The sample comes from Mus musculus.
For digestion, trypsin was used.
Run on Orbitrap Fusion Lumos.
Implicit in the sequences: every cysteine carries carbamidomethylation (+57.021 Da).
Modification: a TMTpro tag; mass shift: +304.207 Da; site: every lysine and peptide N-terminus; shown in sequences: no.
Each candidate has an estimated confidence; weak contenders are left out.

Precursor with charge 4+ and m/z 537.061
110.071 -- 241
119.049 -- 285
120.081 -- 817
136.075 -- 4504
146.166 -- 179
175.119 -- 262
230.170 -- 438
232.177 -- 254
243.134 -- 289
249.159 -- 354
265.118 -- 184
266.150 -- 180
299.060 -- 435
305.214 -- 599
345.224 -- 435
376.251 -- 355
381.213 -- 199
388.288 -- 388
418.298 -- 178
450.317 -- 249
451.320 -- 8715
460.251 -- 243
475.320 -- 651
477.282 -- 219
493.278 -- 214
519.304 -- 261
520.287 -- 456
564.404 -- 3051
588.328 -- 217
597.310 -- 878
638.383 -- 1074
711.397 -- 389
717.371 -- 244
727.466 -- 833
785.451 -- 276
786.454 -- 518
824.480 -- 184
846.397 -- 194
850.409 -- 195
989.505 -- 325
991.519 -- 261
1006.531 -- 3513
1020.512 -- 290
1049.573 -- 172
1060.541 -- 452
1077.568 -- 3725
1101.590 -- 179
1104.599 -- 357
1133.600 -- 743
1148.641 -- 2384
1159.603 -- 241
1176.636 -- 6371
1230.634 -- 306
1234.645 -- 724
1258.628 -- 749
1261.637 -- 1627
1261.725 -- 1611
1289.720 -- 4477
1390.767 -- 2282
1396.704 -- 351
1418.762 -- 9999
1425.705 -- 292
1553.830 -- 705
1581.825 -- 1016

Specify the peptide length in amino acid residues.
Number of residues: 13.

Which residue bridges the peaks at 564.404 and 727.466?
The gap equals 163.062 and corresponds to tyrosine (Y), which has a residue mass of 163.063.

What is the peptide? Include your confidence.
GMLREDAVLEYLK
How sure: confident, 99%
Other candidates: nothing close

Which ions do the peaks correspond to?
imm. Y = 136.08, LE internal = 243.13, whole tag = 305.21, y1+ = 451.32, b2+ = 493.28, y2+ = 564.40, y3+ = 727.47, b6-NH3+ = 989.51, b6+ = 1006.53, a7+ = 1049.57, b7-NH3+ = 1060.54, b7+ = 1077.57, a8+ = 1148.64, b8-NH3+ = 1159.60, b8+ = 1176.64, a9+ = 1261.73, b9+ = 1289.72, a10+ = 1390.77, b10+ = 1418.76, a11+ = 1553.83, b11+ = 1581.83
Likely co-fragmented peptide: AVYFILHDGLR, charge 3, m/z 536.65; its peaks: y1+ = 175.12, y3+ = 345.22, y4+ = 460.25, b2+ = 475.32, y5+ = 597.31, b3+ = 638.38, b4+ = 785.45